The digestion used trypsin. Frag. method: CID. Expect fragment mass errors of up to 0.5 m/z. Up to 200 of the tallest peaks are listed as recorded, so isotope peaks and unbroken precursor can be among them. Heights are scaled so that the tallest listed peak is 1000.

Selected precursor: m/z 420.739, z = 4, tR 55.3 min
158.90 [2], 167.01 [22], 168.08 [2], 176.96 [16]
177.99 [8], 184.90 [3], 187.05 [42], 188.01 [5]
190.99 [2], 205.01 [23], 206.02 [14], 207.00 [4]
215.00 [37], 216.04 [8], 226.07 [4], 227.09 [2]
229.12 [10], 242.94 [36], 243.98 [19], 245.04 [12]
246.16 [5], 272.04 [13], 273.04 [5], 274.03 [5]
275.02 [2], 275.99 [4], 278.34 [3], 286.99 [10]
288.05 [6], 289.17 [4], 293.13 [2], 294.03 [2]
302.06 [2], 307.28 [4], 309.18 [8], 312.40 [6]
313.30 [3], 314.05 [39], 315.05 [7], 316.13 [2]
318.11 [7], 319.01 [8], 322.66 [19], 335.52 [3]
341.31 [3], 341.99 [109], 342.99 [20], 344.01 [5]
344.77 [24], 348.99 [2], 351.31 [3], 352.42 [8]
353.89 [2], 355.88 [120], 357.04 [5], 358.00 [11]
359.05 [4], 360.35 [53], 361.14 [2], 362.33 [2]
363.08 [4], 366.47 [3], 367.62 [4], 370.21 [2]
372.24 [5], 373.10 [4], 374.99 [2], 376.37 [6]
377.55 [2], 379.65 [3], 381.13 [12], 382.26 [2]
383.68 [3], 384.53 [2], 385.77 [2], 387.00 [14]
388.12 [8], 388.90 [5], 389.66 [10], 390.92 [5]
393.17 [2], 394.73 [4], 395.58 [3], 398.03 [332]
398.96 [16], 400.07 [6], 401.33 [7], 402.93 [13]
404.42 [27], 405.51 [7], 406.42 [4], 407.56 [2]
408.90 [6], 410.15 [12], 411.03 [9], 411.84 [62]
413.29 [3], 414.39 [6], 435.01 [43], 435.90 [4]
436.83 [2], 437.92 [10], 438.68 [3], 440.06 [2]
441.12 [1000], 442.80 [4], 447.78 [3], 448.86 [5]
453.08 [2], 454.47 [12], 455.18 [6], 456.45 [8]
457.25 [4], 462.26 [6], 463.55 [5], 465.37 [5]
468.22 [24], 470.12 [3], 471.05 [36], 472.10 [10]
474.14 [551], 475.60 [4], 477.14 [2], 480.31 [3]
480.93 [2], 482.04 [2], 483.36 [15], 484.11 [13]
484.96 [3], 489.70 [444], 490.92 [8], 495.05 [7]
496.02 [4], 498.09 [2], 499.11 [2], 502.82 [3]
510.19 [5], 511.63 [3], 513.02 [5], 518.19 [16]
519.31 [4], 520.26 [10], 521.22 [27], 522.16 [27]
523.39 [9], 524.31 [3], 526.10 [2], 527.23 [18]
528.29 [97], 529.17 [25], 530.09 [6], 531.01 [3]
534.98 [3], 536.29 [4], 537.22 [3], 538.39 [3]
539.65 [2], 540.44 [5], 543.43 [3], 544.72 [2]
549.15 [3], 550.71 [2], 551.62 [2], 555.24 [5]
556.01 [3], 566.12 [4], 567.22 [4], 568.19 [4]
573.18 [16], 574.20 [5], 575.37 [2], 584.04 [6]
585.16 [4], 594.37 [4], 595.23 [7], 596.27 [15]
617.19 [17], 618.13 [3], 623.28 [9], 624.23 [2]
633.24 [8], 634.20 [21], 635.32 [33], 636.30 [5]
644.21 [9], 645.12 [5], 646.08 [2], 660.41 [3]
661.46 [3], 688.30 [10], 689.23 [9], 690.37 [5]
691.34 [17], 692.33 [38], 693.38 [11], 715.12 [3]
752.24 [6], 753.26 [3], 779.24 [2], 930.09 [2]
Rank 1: ASASLPRKPSVPWQR
Confidence in the match: 0.90
Elemental formula: C75H122N24O20 | Explained intensity: 10% | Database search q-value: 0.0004 | Neutral mass: 1678.927 Da
Annotation: b7^2 at 341.99 | b12^3 at 398.03